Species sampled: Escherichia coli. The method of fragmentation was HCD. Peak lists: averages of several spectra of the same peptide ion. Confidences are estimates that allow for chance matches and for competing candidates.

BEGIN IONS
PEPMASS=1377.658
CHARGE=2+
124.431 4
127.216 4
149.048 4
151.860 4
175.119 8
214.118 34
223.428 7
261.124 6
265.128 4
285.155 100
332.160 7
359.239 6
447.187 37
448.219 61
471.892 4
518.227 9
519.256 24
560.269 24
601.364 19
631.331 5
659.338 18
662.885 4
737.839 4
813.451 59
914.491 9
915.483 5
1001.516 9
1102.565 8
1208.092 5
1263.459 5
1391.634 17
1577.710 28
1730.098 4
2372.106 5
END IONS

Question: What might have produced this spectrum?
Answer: [Carbamyl]-GLAYAPYADLVWC[Carbamidomethyl]ETSTPDLELAR
Estimated probability: 99%
Other contenders: none

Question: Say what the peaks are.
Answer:
b3+: 285.155
b4+: 448.219
y7+: 813.451
internal PYAD: 447.187
b2+: 214.118
y13+: 1577.710
b5+: 519.256
internal PYADL: 560.269
y5+: 601.364
internal PYADLV: 659.338
y12+: 1391.634
y8+: 914.491
y9+: 1001.516
y1+: 175.119
y10+: 1102.565
internal YAP: 332.160
y3+: 359.239
internal PY: 261.124
y8+ isotope: 915.483

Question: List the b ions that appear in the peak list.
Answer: b2, b3, b4 and b5.

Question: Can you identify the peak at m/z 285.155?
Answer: The ion at m/z 285.155 is b3+, corresponding to the first 3 residues (GLA), charge 1+.

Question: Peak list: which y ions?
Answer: y1, y3, y5, y7, y8, y9, y10, y12 and y13.